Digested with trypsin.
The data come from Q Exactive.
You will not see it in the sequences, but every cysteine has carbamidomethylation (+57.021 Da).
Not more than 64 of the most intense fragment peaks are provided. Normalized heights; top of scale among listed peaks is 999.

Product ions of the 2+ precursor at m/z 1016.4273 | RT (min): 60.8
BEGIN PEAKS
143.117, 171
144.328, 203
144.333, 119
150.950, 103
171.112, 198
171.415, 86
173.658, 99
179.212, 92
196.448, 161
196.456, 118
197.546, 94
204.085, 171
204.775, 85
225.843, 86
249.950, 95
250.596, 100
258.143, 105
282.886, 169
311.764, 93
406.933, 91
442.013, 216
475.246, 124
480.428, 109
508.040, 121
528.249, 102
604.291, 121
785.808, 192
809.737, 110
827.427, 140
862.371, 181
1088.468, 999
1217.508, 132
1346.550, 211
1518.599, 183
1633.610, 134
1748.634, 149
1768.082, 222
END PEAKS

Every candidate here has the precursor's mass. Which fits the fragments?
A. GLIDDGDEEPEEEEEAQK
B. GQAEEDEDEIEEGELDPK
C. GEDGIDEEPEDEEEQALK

Option A. b and y ions with a match: 10 for A, 0 for B and 0 for C.

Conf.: confident
Ion assignments: 143.117 a2, 171.112 b2, 258.143 y2-NH3, 475.246 y4, 604.291 y5, 862.371 y7, 1088.468 y9, 1217.508 y10, 1346.550 y11, 1518.599 y13, 1633.610 y14, 1748.634 y15